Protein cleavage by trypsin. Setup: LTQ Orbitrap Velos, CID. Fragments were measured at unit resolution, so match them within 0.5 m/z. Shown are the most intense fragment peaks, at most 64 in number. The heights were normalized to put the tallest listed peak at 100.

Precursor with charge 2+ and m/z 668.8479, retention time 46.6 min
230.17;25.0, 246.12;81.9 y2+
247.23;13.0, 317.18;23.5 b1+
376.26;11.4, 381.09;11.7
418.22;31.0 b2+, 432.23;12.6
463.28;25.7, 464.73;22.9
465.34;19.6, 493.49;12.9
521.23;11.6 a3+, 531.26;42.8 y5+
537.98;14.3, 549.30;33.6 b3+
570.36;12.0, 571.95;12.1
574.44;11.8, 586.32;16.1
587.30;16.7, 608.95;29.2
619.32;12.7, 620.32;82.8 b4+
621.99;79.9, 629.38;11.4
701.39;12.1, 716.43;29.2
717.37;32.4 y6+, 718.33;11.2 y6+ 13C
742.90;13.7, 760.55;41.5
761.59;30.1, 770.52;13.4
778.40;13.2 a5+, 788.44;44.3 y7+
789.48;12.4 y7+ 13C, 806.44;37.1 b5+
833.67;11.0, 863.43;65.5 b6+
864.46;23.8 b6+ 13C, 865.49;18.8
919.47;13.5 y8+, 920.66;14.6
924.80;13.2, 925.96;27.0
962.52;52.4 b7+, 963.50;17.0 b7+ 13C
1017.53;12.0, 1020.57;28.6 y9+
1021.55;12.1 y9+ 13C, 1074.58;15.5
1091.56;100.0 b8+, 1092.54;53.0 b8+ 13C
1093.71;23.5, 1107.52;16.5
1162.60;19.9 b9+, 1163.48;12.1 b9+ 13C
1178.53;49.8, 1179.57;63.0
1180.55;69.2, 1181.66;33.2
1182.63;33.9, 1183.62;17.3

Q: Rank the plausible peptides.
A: [TMT6plex]-STMAWGVEAR
ID confidence: 99%

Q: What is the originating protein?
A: asparagine synthase (glutamine-hydrolyzing) (PCAL00307_LOCUS5799, A0A7S3ZQ59), residues 503 to 512 (other genes whose proteins hold it: 1).

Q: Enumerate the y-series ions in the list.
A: y2, y5, y6, y7, y8 and y9.

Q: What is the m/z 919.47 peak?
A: For m/z 919.47, the assignment is y8+: the last 8 residues (MAWGVEAR), charge 1+.

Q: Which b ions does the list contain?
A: b1, b2, b3, b4, b5, b6, b7, b8 and b9.